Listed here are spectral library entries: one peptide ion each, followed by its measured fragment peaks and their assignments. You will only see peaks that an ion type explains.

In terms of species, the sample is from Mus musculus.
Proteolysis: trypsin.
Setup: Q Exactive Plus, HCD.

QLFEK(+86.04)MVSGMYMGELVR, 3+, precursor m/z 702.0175
(104.053,595) Imm-M; (120.081,238) Imm-F; (136.076,902) Imm-Y; (175.119,414) y1; (214.156,131) a2; (242.151,105) b2; (257.161,80) y2-17; (274.189,88) y2; (277.118,98) internal-FE; (300.157,118) internal-GEL
(344.186,100) internal-EK(+86.04); (366.703,158) b5^2; (387.273,211) y3; (389.221,79) b3; (473.242,105) b7-17^2; (491.252,253) internal-FEK(+86.04); (500.253,98) b4-18; (518.261,154) b4; (573.337,999) y5; (704.379,841) y6
(714.385,130) b5-18; (715.375,184) b5-17; (732.396,275) b5; (845.421,111) b6-18; (863.433,169) b6; (867.443,727) y7; (998.491,122) y8; (1055.507,242) y9; (1056.506,264) y9 13C; (1142.540,450) y10
Certainty: 90%

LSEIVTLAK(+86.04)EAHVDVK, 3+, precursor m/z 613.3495
(102.055,221) Imm-E; (129.103,321) y1-18; (130.087,225) y1-17; (147.113,547) y1; (173.129,844) a2; (183.113,685) b2-18; (185.165,244) internal-IV-28; (187.145,733) internal-TL-28; (197.129,189) internal-TL-18; (199.072,186) internal-SE-18
(201.124,799) b2; (213.160,190) internal-IV; (215.140,726) internal-TL; (217.082,644) internal-SE; (243.135,358) internal-EI; (246.182,999) y2; (286.176,181) internal-AK(+86.04); (312.156,981) b3-18; (330.167,830) b3; (361.208,305) y3
(425.242,196) b4-18; (460.277,194) y4; (541.797,250) y9^2; (597.337,410) y5; (648.862,241) y11^2; (668.374,469) y6; (797.419,649) y7; (1011.550,667) y8; (1082.588,994) y9; (1195.670,404) y10
(1296.721,551) y11
Certainty: 90%